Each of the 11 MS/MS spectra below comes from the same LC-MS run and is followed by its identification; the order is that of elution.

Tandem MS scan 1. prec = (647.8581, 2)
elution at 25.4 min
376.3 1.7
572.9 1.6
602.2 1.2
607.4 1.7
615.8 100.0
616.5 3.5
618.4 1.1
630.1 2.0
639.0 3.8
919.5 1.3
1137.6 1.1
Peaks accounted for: 376.3 [y1], 618.4 [y3], 919.5 [b6], 639.0 [parent-H2O(2+)]
Proposed peptide: (tmt)-GNM(ox)ELEK(tmt), fairly confident

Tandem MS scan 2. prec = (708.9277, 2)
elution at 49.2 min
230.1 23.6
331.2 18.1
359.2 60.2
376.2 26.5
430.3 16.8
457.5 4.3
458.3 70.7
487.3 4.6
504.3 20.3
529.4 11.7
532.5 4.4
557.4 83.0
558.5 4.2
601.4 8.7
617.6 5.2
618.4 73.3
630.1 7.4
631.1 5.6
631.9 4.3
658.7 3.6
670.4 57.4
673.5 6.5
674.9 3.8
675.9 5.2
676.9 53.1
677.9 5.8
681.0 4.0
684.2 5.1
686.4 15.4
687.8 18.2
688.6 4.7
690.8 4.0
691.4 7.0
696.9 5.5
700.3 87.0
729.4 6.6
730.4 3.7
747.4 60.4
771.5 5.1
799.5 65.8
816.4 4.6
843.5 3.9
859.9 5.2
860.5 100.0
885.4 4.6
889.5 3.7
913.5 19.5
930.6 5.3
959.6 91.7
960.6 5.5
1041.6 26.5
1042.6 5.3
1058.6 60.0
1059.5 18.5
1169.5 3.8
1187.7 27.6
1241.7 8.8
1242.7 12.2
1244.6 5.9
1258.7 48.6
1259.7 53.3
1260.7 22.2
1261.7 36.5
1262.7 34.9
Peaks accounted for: 376.2 [y1], 504.3 [y2], 618.4 [y3], 747.4 [y4], 860.5 [y5], 959.6 [y6], 1058.6 [y7], 359.2 [b1], 458.3 [b2], 557.4 [b3], 670.4 [b4], 799.5 [b5], 913.5 [b6], 1041.6 [b7], 487.3 [y2-NH3], 601.4 [y3-NH3], 729.4 [y4-H2O], 843.5 [y5-NH3], 331.2 [a1], 430.3 [a2], 529.4 [a3], 771.5 [a5], 700.3 [parent-H2O(2+)], 558.5 [b3 isotope], 960.6 [y6 isotope], 1042.6 [b7 isotope], 1059.5 [y7 isotope]
Proposed peptide: (tmt)-EVVLENQK(tmt), confident

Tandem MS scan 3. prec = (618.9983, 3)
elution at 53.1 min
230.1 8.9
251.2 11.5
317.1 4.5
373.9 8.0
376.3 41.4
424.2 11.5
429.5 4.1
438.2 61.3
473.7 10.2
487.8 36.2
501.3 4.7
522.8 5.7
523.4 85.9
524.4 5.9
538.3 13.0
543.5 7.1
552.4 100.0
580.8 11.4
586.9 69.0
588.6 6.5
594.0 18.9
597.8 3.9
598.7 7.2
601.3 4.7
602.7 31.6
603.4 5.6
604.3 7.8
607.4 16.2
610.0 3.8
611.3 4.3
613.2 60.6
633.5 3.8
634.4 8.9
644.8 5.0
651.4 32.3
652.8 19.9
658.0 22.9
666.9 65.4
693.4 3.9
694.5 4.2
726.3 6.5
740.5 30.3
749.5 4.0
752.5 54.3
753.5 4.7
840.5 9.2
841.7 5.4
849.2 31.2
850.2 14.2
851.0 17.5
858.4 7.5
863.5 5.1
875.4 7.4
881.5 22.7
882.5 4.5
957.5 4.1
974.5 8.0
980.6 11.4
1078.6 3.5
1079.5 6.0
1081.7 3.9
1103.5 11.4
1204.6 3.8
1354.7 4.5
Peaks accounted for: 376.3 [y1], 523.4 [y2], 651.4 [y3], 752.5 [y4], 881.5 [y5], 980.6 [y6], 1354.7 [y9], 501.3 [b2], 251.2 [b2(2+)], 373.9 [b4(2+)], 875.4 [b5], 438.2 [b5(2+)], 974.5 [b6], 487.8 [b6(2+)], 1103.5 [b7], 552.4 [b7(2+)], 1204.6 [b8], 602.7 [b8(2+)], 666.9 [b9(2+)], 740.5 [b10(2+)], 633.5 [y3-H2O], 634.4 [y3-NH3], 863.5 [y5-H2O], 858.4 [b5-NH3], 957.5 [b6-NH3], 594.0 [b8-H2O(2+)], 658.0 [b9-H2O(2+)], 613.2 [parent-H2O(3+)], 524.4 [y2 isotope], 753.5 [y4 isotope], 882.5 [y5 isotope]
Proposed peptide: (tmt)-RDMNEVETQFK(tmt), confident

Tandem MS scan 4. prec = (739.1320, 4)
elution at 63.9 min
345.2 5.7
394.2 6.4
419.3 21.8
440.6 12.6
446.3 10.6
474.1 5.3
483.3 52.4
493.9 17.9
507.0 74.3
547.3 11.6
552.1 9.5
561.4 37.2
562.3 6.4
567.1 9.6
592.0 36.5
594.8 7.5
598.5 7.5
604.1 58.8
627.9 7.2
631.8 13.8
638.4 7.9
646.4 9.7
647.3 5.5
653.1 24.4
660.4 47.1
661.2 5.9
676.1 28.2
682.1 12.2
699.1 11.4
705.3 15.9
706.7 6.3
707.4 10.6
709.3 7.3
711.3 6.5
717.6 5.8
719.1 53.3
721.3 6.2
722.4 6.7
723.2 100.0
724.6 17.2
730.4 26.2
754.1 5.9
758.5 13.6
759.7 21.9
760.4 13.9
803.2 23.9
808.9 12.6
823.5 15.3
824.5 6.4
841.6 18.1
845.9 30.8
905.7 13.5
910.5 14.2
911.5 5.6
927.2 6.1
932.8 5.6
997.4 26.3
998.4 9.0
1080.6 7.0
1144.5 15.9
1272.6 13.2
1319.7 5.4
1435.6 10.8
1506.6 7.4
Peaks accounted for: 419.3 [y3], 547.3 [y4], 823.5 [y6], 910.5 [y7], 997.4 [y8], 1144.5 [y9], 1272.6 [y10], 1435.6 [y11], 1506.6 [y12], 754.1 [y12(2+)], 723.2 [y18(3+)], 394.2 [b3(2+)], 493.9 [b5(2+)], 592.0 [b7(2+)], 1319.7 [b8], 660.4 [b8(2+)], 724.6 [b9(2+)], 507.0 [b10(3+)], 561.4 [b11(3+)], 905.7 [b12(2+)], 604.1 [b12(3+)], 653.1 [b13(3+)], 682.1 [b14(3+)], 803.2 [b17(3+)], 845.9 [b18(3+)], 627.9 [y10-H2O(2+)], 709.3 [y11-H2O(2+)], 808.9 [y13-H2O(2+)], 841.6 [b11(2+) or b4-NH3], 824.5 [y6 isotope], 911.5 [y7 isotope], 998.4 [y8 isotope]
Proposed peptide: (tmt)-K(tmt)AEAQPVHQAYQM(ox)SSFEQPFR, confident

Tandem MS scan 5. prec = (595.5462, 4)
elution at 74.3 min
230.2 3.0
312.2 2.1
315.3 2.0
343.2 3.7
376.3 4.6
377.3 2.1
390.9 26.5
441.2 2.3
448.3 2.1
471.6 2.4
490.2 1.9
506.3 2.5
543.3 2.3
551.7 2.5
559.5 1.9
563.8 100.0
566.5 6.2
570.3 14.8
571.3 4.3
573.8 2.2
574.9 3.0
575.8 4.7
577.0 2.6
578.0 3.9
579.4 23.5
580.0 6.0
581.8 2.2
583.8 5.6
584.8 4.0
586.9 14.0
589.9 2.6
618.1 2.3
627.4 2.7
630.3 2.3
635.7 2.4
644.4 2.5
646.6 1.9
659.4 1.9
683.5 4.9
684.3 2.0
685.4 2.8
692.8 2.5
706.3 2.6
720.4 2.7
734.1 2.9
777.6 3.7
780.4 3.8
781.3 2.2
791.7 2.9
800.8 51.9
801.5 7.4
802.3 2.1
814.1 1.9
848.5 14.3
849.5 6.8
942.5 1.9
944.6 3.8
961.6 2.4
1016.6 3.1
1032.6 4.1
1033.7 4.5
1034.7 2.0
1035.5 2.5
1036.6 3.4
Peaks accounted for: 312.2 [y2], 441.2 [y3], 570.3 [y4], 780.4 [y6], 390.9 [y6(2+)], 563.8 [y9(2+)], 579.4 [y14(3+)], 644.4 [b4], 800.8 [b12(2+)], 571.3 [y4 isotope], 781.3 [y6 isotope]
Proposed peptide: (tmt)-ATLEC(cam)HPLTMTDPIEEHR, confident

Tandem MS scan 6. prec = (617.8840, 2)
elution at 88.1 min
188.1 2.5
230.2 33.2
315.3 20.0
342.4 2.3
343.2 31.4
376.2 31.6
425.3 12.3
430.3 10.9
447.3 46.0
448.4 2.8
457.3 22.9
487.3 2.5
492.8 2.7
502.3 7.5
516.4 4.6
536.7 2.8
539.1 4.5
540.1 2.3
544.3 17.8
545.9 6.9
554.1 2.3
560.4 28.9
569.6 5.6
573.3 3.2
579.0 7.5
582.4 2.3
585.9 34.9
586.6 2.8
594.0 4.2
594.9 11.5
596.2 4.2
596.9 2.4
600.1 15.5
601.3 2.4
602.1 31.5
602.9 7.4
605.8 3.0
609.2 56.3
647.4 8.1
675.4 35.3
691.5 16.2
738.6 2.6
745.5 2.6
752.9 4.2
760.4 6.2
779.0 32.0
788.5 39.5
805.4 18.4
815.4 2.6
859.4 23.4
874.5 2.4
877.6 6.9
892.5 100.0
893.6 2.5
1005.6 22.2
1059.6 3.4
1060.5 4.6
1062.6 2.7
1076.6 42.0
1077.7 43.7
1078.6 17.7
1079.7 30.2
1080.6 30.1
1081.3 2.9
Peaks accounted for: 376.2 [y1], 447.3 [y2], 560.4 [y3], 691.5 [y4], 805.4 [y5], 892.5 [y6], 343.2 [b1], 430.3 [b2], 544.3 [b3], 675.4 [b4], 788.5 [b5], 859.4 [b6], 874.5 [y6-H2O], 315.3 [a1], 516.4 [a3], 647.4 [a4], 609.2 [parent-H2O(2+)], 448.4 [y2 isotope], 893.6 [y6 isotope]
Proposed peptide: (tmt)-ISNMIAK(tmt), confident

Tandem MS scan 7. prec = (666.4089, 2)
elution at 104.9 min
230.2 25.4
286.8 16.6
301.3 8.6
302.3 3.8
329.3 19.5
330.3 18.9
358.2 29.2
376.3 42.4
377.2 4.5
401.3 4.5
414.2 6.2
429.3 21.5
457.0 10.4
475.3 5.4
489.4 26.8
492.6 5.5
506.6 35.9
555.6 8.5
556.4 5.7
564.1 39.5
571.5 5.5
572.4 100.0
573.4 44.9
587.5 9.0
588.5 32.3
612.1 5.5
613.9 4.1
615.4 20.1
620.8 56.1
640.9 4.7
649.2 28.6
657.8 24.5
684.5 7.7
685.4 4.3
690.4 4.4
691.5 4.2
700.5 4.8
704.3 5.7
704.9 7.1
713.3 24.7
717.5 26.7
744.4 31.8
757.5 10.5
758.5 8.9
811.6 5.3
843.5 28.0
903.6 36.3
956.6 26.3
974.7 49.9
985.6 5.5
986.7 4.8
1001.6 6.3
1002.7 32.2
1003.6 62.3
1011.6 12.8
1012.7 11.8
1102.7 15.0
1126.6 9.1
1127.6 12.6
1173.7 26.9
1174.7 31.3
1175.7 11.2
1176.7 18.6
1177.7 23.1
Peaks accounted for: 376.3 [y1], 489.4 [y2], 588.5 [y3], 717.5 [y4], 903.6 [y5], 974.7 [y6], 358.2 [b1], 429.3 [b2], 615.4 [b3], 744.4 [b4], 843.5 [b5], 956.6 [b6], 571.5 [y3-NH3], 700.5 [y4-NH3], 401.3 [a2], 587.5 [a3], 657.8 [parent-H2O(2+)], 377.2 [y1 isotope]
Proposed peptide: (tmt)-QAWEVIK(tmt), confident

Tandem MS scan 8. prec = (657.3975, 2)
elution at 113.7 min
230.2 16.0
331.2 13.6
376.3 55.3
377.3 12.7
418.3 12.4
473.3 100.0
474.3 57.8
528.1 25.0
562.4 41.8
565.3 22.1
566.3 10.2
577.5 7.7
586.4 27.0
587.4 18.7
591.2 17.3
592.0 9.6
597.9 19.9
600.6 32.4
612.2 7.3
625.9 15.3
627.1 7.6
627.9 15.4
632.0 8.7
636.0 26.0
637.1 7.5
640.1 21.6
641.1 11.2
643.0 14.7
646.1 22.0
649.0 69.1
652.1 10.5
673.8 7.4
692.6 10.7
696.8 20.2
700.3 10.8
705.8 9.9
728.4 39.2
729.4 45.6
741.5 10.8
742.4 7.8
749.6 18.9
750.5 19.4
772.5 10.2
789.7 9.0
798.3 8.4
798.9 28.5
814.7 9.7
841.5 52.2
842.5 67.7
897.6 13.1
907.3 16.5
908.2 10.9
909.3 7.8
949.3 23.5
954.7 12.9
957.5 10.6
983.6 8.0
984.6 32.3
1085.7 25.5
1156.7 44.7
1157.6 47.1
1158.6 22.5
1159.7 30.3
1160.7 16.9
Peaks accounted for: 376.3 [y1], 473.3 [y2], 586.4 [y3], 749.6 [y4], 983.6 [y6], 331.2 [b1], 418.3 [b2], 565.3 [b3], 728.4 [b4], 841.5 [b5], 700.3 [a4], 377.3 [y1 isotope], 566.3 [b3 isotope]
Proposed peptide: (tmt)-TSFYLPK(tmt), confident

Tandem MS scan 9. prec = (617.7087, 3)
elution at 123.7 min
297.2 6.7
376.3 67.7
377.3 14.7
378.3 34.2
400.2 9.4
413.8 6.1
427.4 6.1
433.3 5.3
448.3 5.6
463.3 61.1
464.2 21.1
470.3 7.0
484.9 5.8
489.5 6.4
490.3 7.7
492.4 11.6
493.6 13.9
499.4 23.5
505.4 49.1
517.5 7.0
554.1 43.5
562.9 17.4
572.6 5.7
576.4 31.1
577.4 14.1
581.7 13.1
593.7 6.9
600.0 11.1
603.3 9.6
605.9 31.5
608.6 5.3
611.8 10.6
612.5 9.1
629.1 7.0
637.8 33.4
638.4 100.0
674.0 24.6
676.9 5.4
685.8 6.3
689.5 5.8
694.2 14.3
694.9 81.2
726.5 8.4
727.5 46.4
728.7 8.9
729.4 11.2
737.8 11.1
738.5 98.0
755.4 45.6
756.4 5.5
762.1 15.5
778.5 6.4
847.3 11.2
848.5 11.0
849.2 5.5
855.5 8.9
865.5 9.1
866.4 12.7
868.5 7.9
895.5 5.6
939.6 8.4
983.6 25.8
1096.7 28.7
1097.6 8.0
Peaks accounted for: 376.3 [y1], 505.4 [y2], 755.4 [y4], 378.3 [y4(2+)], 868.5 [y5], 562.9 [y7(2+)], 676.9 [y9(2+)], 726.5 [y10(2+)], 762.1 [y11(2+)], 400.2 [b2], 612.5 [b4], 727.5 [b5], 855.5 [b6], 983.6 [b7], 492.4 [b7(2+)], 1096.7 [b8], 674.0 [b10(2+)], 738.5 [b11(2+)], 377.3 [y1 isotope], 728.7 [b5 isotope], 756.4 [y4 isotope], 1097.6 [b8 isotope]
Proposed peptide: (tmt)-VAVLDQQIHLEK(tmt), confident

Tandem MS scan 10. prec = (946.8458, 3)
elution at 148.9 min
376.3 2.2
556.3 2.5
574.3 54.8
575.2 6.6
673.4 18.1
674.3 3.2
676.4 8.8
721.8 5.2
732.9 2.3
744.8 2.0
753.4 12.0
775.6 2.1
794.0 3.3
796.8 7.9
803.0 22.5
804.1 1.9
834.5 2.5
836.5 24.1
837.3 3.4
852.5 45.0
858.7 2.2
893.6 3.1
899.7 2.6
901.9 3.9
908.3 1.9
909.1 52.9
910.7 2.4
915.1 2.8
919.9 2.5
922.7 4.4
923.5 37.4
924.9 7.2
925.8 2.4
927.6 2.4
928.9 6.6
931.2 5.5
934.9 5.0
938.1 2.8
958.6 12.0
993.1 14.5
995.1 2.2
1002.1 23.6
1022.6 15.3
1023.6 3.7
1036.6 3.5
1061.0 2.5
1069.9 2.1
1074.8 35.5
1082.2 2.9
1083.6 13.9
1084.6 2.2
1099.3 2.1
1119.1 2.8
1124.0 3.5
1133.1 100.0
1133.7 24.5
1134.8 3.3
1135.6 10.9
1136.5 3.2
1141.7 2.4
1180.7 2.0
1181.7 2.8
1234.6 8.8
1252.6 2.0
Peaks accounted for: 574.3 [y5], 673.4 [y6], 836.5 [y7], 923.5 [y8], 1022.6 [y9], 1135.6 [y10], 1234.6 [y11], 1082.2 [y21(2+)], 676.4 [b4], 753.4 [b13(2+)], 852.5 [b15(2+)], 909.1 [b16(2+)], 958.6 [b17(2+)], 1002.1 [b18(2+)], 1083.6 [b19(2+)], 1133.1 [b20(2+)], 1181.7 [b21(2+)], 556.3 [y5-H2O], 1141.7 [b9-H2O], 993.1 [b18-H2O(2+)], 1074.8 [b19-H2O(2+)], 803.0 [b14(2+) or y15-H2O(2+)], 575.2 [y5 isotope], 674.3 [y6 isotope], 837.3 [y7 isotope], 1023.6 [y9 isotope], 1136.5 [y10 isotope]
Proposed peptide: (tmt)-VHPIPLESGGSSDVVLVSYVPSSQR, fairly confident

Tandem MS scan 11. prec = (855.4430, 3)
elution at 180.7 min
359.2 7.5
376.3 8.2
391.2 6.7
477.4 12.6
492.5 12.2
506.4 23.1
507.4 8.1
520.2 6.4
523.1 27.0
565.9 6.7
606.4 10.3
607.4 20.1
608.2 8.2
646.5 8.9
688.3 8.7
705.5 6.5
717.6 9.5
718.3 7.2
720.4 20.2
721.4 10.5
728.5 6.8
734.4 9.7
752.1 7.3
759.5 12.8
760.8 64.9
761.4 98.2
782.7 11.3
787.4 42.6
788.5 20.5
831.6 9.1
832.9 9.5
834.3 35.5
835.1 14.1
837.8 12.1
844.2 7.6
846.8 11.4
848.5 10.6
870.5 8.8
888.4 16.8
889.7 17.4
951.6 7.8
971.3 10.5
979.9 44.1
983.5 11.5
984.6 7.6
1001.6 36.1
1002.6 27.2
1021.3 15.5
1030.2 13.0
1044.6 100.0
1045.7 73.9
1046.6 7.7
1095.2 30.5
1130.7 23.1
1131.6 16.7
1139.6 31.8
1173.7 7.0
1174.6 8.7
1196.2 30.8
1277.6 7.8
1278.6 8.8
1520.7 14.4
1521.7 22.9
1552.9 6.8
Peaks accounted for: 506.4 [y4], 607.4 [y5], 720.4 [y6], 848.5 [y7], 1044.6 [y9], 1173.7 [y10], 718.3 [y12(2+)], 782.7 [y13(2+)], 889.7 [y15(2+)], 688.3 [b4], 787.4 [b5], 888.4 [b6], 1001.6 [b7], 1130.7 [b8], 565.9 [b8(2+)], 1277.6 [b9], 1520.7 [b11], 760.8 [b11(2+)], 979.9 [b15(2+)], 1139.6 [b18(2+)], 831.6 [y7-NH3], 870.5 [b6-H2O], 983.5 [b7-H2O], 752.1 [b11-H2O(2+)], 1021.3 [b16-H2O(2+)], 1030.2 [b16(2+) or y18-H2O(2+)], 507.4 [y4 isotope], 608.2 [y5 isotope], 721.4 [y6 isotope], 788.5 [b5 isotope], 984.6 [b7-H2O isotope], 1002.6 [b7 isotope], 1045.7 [y9 isotope], 1131.6 [b8 isotope]
Proposed peptide: (tmt)-EEEAVTIEM(ox)NEPVQLTFALR, confident

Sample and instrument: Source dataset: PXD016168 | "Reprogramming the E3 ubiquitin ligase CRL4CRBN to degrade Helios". This one is from Homo sapiens. Experimental condition: run type: fraction series; strain: Jurkat; material: cells; health: T-cell acute lymphoblastic leukemia cell line; time: 4 hours; tmt channels: vehicle (DMSO) x3, ALV1 1 µM, ALV2 1 µM; fraction: 7. Protein digestion was performed with trypsin. The mass spectrometer used was Orbitrap Fusion Lumos, with CID as the fragmentation method. The fragment scans are low resolution (about ±0.5 m/z).